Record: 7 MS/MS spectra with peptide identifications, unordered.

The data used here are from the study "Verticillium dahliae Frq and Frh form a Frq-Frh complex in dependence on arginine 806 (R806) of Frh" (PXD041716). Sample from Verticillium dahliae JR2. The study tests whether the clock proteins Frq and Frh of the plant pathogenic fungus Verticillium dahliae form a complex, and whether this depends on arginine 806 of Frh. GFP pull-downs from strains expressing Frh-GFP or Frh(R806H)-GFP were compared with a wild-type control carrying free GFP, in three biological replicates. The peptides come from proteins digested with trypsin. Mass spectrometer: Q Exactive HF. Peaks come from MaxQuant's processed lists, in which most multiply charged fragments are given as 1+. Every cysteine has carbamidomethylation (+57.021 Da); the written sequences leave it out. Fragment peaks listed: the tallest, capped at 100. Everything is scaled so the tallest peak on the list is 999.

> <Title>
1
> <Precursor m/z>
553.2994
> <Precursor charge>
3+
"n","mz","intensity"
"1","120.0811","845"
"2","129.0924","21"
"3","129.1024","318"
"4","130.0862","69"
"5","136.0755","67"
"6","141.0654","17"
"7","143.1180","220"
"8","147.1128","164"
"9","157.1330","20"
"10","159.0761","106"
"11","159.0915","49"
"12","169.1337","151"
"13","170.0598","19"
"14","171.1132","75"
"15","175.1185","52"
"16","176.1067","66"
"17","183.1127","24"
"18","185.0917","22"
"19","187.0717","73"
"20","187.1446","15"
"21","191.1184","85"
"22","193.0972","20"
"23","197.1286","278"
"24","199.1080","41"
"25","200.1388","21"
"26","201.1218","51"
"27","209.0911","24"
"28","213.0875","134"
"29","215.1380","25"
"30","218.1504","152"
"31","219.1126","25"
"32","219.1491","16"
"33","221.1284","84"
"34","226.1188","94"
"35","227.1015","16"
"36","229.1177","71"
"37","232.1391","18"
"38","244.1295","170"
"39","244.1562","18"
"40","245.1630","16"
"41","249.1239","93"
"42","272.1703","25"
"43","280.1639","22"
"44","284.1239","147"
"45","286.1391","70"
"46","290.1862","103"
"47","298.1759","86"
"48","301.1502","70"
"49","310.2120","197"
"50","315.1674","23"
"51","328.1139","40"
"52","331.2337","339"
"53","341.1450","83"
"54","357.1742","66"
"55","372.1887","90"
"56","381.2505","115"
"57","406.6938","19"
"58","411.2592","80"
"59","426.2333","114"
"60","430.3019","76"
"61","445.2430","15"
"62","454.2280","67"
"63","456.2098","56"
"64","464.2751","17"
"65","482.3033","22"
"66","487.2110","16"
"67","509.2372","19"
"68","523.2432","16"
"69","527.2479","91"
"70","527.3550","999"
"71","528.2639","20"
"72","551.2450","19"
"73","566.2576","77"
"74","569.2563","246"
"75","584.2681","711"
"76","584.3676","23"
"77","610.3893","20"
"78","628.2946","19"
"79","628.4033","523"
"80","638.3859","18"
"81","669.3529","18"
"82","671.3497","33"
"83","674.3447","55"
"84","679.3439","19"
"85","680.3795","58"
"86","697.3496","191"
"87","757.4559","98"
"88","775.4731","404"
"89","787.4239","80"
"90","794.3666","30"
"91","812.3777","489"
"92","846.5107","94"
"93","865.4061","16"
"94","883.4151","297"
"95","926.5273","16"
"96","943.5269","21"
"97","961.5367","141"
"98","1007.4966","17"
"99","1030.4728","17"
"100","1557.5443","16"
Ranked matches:
1. KDPDAGLDAFTPVLAK	firm, 99%
Peaks accounted for: 147.11 [y1]; 218.15 [y2]; 331.23 [y3]; 430.30 [y4]; 527.36 [y5]; 628.40 [y6]; 775.47 [y7]; 846.51 [y8]; 961.54 [y9]; 244.13 [b2]; 456.21 [b4]; 527.25 [b5]; 584.27 [b6]; 697.35 [b7]; 812.38 [b8]; 406.69 [b8 2+]; 883.42 [b9]; 129.10 [y1-H2O]; 130.09 [y1-NH3]; 200.14 [y2-H2O]; 201.12 [y2-NH3]; 610.39 [y6-H2O]; 757.46 [y7-H2O]; 943.53 [y9-H2O]; 226.12 [b2-H2O]; 227.10 [b2-NH3]; 509.24 [b5-H2O]; 566.26 [b6-H2O]; 284.12 [b6-NH3 2+]; 679.34 [b7-H2O]; 794.37 [b8-H2O]; 865.41 [b9-H2O]; 669.35 [a7]; 143.12 [int. GL-CO]; 159.08 [int. DA-CO]; 169.13 [int. PV-CO]; 171.11 [int. GL]; 185.09 [int. DP-CO]; 187.07 [int. DA]; 191.12 [int. AF-CO]; 197.13 [int. PV]; 199.11 [int. TP]; 213.09 [int. DP]; 219.11 [int. AF]; 221.13 [int. FT-CO]; 229.12 [int. LD]; 249.12 [int. FT]; 280.16 [int. TPV-H2O]; 286.14 [int. GLD]; 298.18 [int. TPV]; 310.21 [int. PVL]; 328.11 [int. DPD]; 341.15 [int. PDAG]; 357.17 [int. DAGL]; 381.25 [int. PVLA]; 411.26 [int. TPVL]; 445.24 [int. FTPV]; 454.23 [int. PDAGL]; 569.26 [int. PDAGLD]; 120.08 [imm. F]

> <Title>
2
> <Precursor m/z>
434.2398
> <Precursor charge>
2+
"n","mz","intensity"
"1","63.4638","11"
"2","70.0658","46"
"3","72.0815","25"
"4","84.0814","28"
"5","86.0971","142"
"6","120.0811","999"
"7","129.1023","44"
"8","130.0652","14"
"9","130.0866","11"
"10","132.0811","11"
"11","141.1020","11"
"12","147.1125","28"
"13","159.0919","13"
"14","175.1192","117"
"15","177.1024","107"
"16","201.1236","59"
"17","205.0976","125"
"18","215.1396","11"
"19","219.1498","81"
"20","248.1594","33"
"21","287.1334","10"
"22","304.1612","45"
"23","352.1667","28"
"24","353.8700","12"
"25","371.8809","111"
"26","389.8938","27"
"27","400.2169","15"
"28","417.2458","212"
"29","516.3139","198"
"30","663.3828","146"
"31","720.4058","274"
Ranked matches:
1. FGFVLER	firm, 99%
Peaks accounted for: 175.12 [y1]; 304.16 [y2]; 417.25 [y3]; 516.31 [y4]; 663.38 [y5]; 720.41 [y6]; 205.10 [b2]; 352.17 [b3]; 287.13 [y2-NH3]; 400.22 [y3-NH3]; 177.10 [a2]; 72.08 [imm. V]; 86.10 [imm. L/I]; 120.08 [imm. F]

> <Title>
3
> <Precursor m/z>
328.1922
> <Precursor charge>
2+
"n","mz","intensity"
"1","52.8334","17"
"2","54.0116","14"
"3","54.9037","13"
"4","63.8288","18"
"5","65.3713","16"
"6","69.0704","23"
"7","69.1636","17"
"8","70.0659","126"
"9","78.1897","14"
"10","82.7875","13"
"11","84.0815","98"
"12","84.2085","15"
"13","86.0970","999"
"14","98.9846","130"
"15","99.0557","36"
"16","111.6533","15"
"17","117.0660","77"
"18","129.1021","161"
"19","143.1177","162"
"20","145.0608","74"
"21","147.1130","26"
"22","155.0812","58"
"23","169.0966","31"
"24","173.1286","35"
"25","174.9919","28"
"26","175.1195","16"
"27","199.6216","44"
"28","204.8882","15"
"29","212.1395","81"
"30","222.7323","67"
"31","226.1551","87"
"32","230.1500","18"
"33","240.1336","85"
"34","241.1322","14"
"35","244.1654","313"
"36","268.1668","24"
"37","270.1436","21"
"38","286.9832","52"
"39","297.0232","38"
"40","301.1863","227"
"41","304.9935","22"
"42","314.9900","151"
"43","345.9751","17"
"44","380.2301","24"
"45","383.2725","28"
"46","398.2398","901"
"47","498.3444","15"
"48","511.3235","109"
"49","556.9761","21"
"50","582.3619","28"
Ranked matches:
1. GSIPGPK	firm, 99%
Peaks accounted for: 147.11 [y1]; 244.17 [y2]; 301.19 [y3]; 398.24 [y4]; 199.62 [y4 2+]; 511.32 [y5]; 145.06 [b2]; 129.10 [y1-H2O]; 226.16 [y2-H2O]; 380.23 [y4-H2O]; 240.13 [b3-H2O]; 117.07 [a2]; 230.15 [a3]; 155.08 [int. PG]; 268.17 [int. IPG]; 70.07 [imm. P]; 84.08 [imm. K-NH3]; 86.10 [imm. L/I]

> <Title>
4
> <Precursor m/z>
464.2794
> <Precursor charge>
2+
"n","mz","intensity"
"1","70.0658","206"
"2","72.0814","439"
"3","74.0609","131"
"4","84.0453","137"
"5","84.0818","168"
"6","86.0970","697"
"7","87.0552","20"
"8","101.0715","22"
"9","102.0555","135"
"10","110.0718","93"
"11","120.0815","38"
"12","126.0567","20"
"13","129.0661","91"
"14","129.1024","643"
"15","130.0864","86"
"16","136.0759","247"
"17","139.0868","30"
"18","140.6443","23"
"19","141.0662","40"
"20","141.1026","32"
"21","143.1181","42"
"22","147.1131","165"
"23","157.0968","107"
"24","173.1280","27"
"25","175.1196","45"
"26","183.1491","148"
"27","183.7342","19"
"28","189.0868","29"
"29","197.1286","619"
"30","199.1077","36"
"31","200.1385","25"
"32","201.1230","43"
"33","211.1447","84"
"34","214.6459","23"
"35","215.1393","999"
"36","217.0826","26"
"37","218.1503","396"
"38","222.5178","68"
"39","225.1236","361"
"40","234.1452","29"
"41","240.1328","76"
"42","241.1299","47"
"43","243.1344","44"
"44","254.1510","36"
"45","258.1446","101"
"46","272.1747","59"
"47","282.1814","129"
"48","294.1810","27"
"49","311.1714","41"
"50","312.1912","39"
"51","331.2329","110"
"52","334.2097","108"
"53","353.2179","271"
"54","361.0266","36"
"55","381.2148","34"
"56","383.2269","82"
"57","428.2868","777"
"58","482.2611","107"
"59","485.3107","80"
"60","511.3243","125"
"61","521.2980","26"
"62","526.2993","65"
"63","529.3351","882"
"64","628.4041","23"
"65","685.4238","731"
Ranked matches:
1. ELGVTPIAK	firm, 99%
Peaks accounted for: 147.11 [y1]; 218.15 [y2]; 331.23 [y3]; 428.29 [y4]; 214.65 [y4 2+]; 529.34 [y5]; 628.40 [y6]; 685.42 [y7]; 243.13 [b2]; 129.10 [y1-H2O]; 130.09 [y1-NH3]; 200.14 [y2-H2O]; 201.12 [y2-NH3]; 511.32 [y5-H2O]; 334.21 [y7-H2O 2+]; 225.12 [b2-H2O]; 381.21 [b4-H2O]; 482.26 [b5-H2O]; 102.06 [a1]; 215.14 [a2]; 157.10 [int. GV]; 183.15 [int. PI-CO]; 199.11 [int. TP]; 211.14 [int. PI]; 240.13 [int. GVT-H2O]; 258.14 [int. GVT]; 282.18 [int. PIA]; 294.18 [int. TPI-H2O]; 312.19 [int. TPI]; 383.23 [int. TPIA]; 70.07 [imm. P]; 72.08 [imm. V]; 74.06 [imm. T]; 84.05 [imm. E-H2O]; 84.08 [imm. K-NH3]; 86.10 [imm. L/I]

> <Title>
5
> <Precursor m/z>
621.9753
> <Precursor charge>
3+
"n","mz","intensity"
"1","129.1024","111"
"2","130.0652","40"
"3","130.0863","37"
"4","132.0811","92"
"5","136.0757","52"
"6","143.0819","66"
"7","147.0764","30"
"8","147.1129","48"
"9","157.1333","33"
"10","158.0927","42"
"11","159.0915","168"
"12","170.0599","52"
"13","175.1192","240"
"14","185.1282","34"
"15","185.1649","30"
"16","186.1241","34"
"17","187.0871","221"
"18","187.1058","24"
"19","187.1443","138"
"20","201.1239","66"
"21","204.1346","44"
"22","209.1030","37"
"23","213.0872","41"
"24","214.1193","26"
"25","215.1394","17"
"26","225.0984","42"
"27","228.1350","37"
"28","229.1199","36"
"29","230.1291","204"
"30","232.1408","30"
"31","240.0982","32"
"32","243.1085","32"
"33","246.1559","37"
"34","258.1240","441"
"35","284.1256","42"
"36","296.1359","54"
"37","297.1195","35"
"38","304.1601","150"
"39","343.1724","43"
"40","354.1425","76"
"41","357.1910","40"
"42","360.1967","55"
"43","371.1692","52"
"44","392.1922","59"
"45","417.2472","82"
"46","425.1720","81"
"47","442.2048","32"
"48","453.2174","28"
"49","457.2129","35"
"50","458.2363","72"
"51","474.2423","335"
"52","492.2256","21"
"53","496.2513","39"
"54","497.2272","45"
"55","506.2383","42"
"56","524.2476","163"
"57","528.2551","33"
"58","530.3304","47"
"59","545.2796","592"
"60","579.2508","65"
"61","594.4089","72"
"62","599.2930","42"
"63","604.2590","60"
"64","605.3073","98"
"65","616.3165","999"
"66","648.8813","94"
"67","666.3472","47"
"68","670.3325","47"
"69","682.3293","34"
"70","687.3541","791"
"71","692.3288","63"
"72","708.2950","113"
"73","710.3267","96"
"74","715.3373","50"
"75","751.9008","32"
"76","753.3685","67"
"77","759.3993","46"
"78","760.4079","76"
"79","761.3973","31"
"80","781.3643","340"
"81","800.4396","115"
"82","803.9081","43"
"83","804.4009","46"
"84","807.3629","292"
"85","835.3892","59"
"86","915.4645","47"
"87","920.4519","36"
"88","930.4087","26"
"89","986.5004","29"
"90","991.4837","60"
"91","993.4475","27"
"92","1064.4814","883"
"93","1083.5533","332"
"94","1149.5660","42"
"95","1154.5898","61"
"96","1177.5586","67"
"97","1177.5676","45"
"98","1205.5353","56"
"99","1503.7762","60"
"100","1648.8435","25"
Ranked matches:
1. AWVESHAPADIAAANNAR	firm, 99%
Peaks accounted for: 175.12 [y1]; 246.16 [y2]; 360.20 [y3]; 474.24 [y4]; 545.28 [y5]; 616.32 [y6]; 687.35 [y7]; 800.44 [y8]; 915.46 [y9]; 458.24 [y9 2+]; 986.50 [y10]; 1083.55 [y11]; 1154.59 [y12]; 803.91 [y16 2+]; 258.12 [b2]; 357.19 [b3]; 710.33 [b6]; 781.36 [b7]; 1064.48 [b10]; 1177.57 [b11]; 158.09 [y1-NH3]; 343.17 [y3-NH3]; 457.21 [y4-NH3]; 528.26 [y5-NH3]; 599.29 [y6-NH3]; 670.33 [y7-NH3]; 230.13 [a2]; 682.33 [a6]; 753.37 [a7]; 1149.57 [a11]; 143.08 [int. AA]; 157.13 [int. IA-CO]; 185.13 [int. IA]; 201.12 [int. VE-CO]; 209.10 [int. HA]; 214.12 [int. AAA]; 225.10 [int. SH]; 229.12 [int. VE]; 284.13 [int. PAD]; 296.14 [int. SHA]; 354.14 [int. ESH]; 371.17 [int. AANN]; 159.09 [imm. W]

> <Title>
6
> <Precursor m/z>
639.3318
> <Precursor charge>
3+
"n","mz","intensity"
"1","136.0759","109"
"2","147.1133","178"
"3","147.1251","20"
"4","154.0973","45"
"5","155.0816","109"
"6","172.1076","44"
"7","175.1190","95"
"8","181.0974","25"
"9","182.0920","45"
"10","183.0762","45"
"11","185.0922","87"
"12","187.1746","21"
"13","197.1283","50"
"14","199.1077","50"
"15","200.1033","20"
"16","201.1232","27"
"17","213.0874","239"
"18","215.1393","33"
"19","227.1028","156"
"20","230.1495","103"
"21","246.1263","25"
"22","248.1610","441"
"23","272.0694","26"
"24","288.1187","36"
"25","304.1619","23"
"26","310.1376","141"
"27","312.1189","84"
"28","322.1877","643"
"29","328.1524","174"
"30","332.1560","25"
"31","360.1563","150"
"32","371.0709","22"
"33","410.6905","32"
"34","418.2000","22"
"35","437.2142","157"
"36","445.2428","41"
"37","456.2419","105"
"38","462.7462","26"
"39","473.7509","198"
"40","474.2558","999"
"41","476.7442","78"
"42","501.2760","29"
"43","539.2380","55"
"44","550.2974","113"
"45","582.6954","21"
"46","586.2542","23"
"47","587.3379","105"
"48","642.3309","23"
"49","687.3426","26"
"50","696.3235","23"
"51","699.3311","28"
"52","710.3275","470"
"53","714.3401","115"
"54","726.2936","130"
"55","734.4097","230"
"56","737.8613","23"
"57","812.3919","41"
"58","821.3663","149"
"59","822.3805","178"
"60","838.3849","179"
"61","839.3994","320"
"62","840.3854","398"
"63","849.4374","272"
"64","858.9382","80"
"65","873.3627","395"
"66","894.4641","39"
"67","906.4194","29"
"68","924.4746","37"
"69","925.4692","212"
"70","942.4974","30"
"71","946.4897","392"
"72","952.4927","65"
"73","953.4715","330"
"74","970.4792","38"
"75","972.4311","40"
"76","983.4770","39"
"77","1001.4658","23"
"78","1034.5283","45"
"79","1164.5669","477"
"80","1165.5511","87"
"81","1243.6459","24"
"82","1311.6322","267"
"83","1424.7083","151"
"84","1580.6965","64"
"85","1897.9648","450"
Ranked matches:
1. QAEIDRGSLPDFLPETK	firm, 99%
Peaks accounted for: 147.11 [y1]; 248.16 [y2]; 474.26 [y4]; 587.34 [y5]; 734.41 [y6]; 849.44 [y7]; 946.49 [y8]; 473.75 [y8 2+]; 858.94 [y15 2+]; 894.46 [y16 2+]; 200.10 [b2]; 230.15 [y2-H2O]; 456.24 [y4-H2O]; 182.09 [b2-H2O]; 183.08 [b2-NH3]; 312.12 [b3-NH3]; 839.40 [b8-H2O]; 840.39 [b8-NH3]; 952.49 [b9-H2O]; 953.47 [b9-NH3]; 476.74 [b9-H2O 2+]; 1164.57 [b11-H2O]; 1165.55 [b11-NH3]; 1311.63 [b12-H2O]; 1424.71 [b13-H2O]; 172.11 [a2]; 185.09 [int. PD-CO]; 199.11 [int. PE-CO]; 201.12 [int. SL]; 213.09 [int. PD]; 227.10 [int. PE]; 310.14 [int. PET-H2O]; 328.15 [int. PET]; 360.16 [int. PDF]; 699.33 [int. PDFLPE]

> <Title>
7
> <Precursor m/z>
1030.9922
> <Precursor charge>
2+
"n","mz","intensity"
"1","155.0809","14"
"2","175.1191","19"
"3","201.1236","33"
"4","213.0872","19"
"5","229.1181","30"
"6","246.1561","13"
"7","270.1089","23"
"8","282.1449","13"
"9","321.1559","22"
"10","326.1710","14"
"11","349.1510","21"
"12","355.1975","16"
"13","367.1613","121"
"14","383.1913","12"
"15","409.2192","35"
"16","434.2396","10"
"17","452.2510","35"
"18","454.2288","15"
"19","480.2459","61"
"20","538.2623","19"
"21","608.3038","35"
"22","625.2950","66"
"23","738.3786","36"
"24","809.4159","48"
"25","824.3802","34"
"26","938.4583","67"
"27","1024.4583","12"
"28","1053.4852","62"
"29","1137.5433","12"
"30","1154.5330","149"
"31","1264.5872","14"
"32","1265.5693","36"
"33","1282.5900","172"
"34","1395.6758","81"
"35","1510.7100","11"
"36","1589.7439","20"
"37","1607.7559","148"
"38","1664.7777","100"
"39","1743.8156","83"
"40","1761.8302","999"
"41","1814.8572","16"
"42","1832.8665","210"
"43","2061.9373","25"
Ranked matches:
1. EVAPGPDIQTDEALSEYAR	firm, 99%
Peaks accounted for: 175.12 [y1]; 246.16 [y2]; 409.22 [y3]; 538.26 [y4]; 625.30 [y5]; 738.38 [y6]; 809.42 [y7]; 938.46 [y8]; 1053.49 [y9]; 1154.53 [y10]; 1282.59 [y11]; 1395.68 [y12]; 1510.71 [y13]; 1607.76 [y14]; 1664.78 [y15]; 1761.83 [y16]; 1832.87 [y17]; 229.12 [b2]; 454.23 [b5]; 1264.59 [y11-H2O]; 1265.57 [y11-NH3]; 1589.74 [y14-H2O]; 824.38 [y15-NH3 2+]; 1743.82 [y16-H2O]; 1814.86 [y17-H2O]; 282.14 [b3-H2O]; 201.12 [a2]; 155.08 [int. PG]; 213.09 [int. PD]; 270.11 [int. GPD]; 326.17 [int. PDI]; 367.16 [int. PGPD]; 383.19 [int. GPDI]; 480.25 [int. PGPDI]; 608.30 [int. PGPDIQ]